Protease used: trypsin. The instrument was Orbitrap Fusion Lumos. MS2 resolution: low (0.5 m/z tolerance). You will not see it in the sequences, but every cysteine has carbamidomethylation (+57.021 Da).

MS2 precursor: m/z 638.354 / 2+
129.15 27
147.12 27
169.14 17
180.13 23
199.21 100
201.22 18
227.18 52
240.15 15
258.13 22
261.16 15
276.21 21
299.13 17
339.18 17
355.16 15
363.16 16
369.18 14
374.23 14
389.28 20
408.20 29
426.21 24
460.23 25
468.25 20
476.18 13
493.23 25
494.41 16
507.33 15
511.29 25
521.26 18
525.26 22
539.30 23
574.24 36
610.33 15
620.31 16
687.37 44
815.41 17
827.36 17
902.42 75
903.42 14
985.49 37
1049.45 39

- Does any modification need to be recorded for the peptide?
  Yes, oxidation on M3.

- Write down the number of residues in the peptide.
  It has 11 residues.

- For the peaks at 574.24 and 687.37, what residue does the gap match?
  A difference of 113.13 is observed; it matches leucine or isoleucine (L/I), residue mass 113.08.

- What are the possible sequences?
    LLM(ox)SQLNALEK	very high, 99%

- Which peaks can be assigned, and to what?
  y1-H2O (129.15), y1 (147.12), a2 (199.21), b2 (227.18), y2-H2O (258.13), y2 (276.21), b3 (374.23), y3 (389.28), y7++ (408.20), y4 (460.23), y9++ (525.26), y5 (574.24), y6 (687.37), y7 (815.41), y8 (902.42), y8 iso1 (903.42), y9 (1049.45)

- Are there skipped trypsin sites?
  It has none.

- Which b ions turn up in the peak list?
  b2 and b3.

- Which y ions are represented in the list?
  y1, y2, y3, y4, y5, y6, y7, y8 and y9.